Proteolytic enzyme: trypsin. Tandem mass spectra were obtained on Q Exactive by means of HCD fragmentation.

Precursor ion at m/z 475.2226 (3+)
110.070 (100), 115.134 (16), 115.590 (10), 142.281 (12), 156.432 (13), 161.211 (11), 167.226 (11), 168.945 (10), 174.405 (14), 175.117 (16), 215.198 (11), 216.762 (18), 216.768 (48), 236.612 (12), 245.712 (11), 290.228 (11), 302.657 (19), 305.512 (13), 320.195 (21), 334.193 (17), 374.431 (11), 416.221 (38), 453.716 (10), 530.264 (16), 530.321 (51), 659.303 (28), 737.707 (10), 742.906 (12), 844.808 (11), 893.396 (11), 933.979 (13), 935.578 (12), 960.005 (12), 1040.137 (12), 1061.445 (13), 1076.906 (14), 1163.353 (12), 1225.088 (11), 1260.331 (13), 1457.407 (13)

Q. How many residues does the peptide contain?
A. Length: 10 residues.

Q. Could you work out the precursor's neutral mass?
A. 1422.646 Da, i.e. (m/z − 1.00728) × 3.

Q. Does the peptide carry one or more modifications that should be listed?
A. Yes, namely a TMTpro tag on the N-terminus and phosphorylation on S1.

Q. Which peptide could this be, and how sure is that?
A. (+304.21)-S(+79.97)VGHENPGSR - 99%

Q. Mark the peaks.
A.
110.070  imm(H)
530.321  b3-H3PO4
416.221  y4
659.303  y6
334.193  b4-H3PO4++
175.117  y1
530.264  y5

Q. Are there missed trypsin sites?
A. There are none.

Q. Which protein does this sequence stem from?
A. Myeloid leukemia factor 1 (MLF1, P58340), residues 220 to 229.

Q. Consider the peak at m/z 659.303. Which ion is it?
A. m/z 659.303 is assigned as y6, that is, the last 6 residues (ENPGSR), charge 1+.